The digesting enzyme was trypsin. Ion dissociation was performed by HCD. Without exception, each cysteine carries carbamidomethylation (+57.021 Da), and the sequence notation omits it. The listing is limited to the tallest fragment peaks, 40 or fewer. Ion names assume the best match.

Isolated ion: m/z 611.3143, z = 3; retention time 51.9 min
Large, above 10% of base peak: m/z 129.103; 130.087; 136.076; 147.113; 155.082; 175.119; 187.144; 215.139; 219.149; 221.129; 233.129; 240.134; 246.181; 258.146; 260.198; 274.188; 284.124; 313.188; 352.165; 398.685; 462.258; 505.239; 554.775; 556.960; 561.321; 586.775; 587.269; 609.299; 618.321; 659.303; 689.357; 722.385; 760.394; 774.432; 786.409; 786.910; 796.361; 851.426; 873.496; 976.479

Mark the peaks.
Y immonium: 136.076
y2+: 246.181
y1-H2O+: 129.103
y1+: 147.113
y7+: 774.432
y1-NH3+: 130.087
internal-PGE: 284.124
a2+: 233.129
y14++ iso1: 786.910
y14++: 786.409
y8+: 873.496
y10-NH3++: 554.775
internal-PG: 155.082
y4+: 462.258
internal-PGEIFD: 659.303
b10++: 586.775
y15+++: 556.960
y5+: 561.321
internal-VNV: 313.188

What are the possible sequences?
  YPGEIFDHVNVVTDVK | 0.99